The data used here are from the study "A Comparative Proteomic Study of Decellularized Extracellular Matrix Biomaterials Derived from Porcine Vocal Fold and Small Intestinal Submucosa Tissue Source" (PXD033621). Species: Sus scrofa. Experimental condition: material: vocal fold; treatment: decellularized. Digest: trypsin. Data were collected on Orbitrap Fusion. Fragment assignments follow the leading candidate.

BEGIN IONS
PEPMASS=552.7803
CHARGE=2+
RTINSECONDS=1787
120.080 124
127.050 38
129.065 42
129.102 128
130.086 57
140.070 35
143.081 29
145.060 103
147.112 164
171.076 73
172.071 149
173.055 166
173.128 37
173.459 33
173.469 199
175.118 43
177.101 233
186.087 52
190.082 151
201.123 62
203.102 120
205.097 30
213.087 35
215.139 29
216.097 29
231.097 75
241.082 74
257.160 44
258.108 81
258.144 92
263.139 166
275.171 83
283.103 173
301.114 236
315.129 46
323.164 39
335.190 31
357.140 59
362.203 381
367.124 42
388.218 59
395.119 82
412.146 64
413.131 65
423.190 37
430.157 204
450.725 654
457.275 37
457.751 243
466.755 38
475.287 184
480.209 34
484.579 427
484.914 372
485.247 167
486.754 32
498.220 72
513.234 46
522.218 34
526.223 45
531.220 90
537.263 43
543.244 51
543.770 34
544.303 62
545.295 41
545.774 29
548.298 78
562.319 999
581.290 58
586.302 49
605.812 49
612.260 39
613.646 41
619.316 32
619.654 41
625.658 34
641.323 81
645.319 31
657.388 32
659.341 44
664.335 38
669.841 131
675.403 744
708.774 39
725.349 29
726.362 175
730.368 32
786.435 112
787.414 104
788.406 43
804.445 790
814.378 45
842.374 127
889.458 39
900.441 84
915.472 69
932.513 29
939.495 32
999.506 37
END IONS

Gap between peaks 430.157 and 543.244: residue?
Spacing 113.087 -> leucine or isoleucine (L/I), residue mass 113.084.

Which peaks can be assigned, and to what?
m/z 147.112: y1 +K
m/z 275.171: y2 +Q
m/z 362.203: y3 +S
m/z 475.287: y4 +L
m/z 562.319: y5 +S
m/z 675.403: y6 +L
m/z 804.445: y7 +E
m/z 466.755: y8++ +Q
m/z 173.055: b2 +DG
m/z 301.114: b3 +Q
m/z 430.157: b4 +E
m/z 543.244: b5 +L
m/z 129.102: y1-H2O
m/z 130.086: y1-NH3
m/z 257.160: y2-H2O
m/z 258.144: y2-NH3
m/z 457.275: y4-H2O
m/z 544.303: y5-H2O
m/z 545.295: y5-NH3
m/z 657.388: y6-H2O
m/z 786.435: y7-H2O
m/z 787.414: y7-NH3
m/z 915.472: y8-NH3
m/z 457.751: y8-H2O++
m/z 486.754: y9-NH3++
m/z 283.103: b3-H2O
m/z 412.146: b4-H2O
m/z 413.131: b4-NH3
m/z 612.260: b6-H2O
m/z 725.349: b7-H2O
m/z 145.060: a2
m/z 543.770: precursor-H2O++
m/z 173.128: int. LS-CO
m/z 186.087: int. GQ
m/z 201.123: int. LS
m/z 216.097: int. SQ
m/z 258.108: int. QE
m/z 315.129: int. GQE

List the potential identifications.
DGQELSLSQK - 0.99

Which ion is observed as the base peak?
That's y5 at m/z 562.319, in other words the last 5 residues (SLSQK), charge 1+.